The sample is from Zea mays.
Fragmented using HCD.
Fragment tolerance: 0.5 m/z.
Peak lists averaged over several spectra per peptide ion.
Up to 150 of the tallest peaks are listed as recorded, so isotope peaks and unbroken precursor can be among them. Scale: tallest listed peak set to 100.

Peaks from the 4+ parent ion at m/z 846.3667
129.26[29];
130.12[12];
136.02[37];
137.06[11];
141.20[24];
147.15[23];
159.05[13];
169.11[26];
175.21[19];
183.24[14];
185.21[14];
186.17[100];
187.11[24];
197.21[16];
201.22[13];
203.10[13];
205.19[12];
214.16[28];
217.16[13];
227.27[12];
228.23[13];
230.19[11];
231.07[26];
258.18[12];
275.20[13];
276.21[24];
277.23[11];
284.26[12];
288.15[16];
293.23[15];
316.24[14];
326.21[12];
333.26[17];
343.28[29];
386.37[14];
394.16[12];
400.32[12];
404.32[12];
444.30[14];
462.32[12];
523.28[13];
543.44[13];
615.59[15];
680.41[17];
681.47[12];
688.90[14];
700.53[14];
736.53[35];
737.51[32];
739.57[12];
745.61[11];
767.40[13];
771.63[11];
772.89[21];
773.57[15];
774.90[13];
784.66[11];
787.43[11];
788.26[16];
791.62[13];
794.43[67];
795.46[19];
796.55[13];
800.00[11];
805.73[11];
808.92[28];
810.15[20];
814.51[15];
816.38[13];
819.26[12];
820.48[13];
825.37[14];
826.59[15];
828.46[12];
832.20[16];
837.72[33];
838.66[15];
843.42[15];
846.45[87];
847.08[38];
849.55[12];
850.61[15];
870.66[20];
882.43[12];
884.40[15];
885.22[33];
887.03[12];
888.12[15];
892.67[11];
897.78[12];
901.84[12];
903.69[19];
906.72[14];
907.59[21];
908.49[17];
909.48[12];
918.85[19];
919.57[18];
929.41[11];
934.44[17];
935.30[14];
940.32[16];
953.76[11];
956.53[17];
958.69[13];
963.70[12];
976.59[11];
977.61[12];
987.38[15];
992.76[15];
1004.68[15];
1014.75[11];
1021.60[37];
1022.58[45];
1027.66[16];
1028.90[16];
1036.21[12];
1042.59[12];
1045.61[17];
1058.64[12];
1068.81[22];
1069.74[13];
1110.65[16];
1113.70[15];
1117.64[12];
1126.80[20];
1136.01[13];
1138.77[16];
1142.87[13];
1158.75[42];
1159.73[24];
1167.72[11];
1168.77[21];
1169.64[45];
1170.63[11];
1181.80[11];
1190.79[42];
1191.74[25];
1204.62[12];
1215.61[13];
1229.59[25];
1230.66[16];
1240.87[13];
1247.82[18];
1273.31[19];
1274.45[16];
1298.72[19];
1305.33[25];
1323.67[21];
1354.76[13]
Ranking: {"NVEGFQVDNPFTNMHEM[Oxidation]M[Oxidation]PSHLDFEEQK": "low, 60%", "NVEGFQVDNPFTNM[Oxidation]HEMM[Oxidation]PSHLDFEEQK": "very low, 35%", "NVEGFQVDNPFTNM[Oxidation]HEM[Oxidation]MPSHLDFEEQK": "very low, 5%"}
The peaks do not settle the modification site.
Ions assigned under the best match: 147.15 is y1+ +K | 275.20 is y2+ +Q | 404.32 is y3+ +E | 680.41 is y5+ +FE | 1045.61 is y8+ +HLD | 1190.79 is y19++ | 794.43 is y19+++ | 1305.33 is y21++ +DN | 1354.76 is y22++ +V | 214.16 is b2+ +NV | 343.28 is b3+ +E | 400.32 is b4+ +G | 1169.64 is b20++ | 186.17 is a2+ | 1247.82 is y20++ or b11+